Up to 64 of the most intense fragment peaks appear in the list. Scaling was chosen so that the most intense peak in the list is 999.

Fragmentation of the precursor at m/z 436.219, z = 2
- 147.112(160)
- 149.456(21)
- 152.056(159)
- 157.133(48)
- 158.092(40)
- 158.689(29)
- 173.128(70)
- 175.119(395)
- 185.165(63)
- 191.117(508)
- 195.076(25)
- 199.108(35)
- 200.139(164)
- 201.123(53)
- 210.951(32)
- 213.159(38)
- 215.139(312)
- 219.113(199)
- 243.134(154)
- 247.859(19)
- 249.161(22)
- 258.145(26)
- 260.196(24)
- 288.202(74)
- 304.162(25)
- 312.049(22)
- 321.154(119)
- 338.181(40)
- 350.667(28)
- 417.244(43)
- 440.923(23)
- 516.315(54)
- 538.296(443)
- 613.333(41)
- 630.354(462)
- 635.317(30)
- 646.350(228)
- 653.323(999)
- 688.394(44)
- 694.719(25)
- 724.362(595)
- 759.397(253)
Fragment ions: 653.323 (y5) | 724.362 (y6) | 191.117 (a2) | 538.296 (y4) | 175.119 (y1) | 219.113 (b2) | 321.154 (y2-NH3) | 173.128 (int TV-CO) | 201.123 (int TV) | 158.092 (y1-NH3) | 338.181 (y2) | 635.317 (y5-H2O)
Proposed sequence: FADTVYR
P(correct): 0.98
Chemical formula: C40H58N10O12; Share of listed intensity explained: 57%; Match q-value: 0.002; Protein's organism: Caenorhabditis elegans; Observed mass: 870.423 Da; Order not fixed by the main ion series: T4-V5

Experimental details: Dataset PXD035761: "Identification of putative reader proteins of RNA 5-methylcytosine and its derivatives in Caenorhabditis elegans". Sample organism: Caenorhabditis elegans. Sample details: material: whole worm lysate, RNA bait pulldown; time: gravid adult; medium: NGM plates with E. coli HB101. The digesting enzyme was trypsin. Instrument for these spectra: Q Exactive. Peaks come from MaxQuant's processed lists, in which most multiply charged fragments are given as 1+.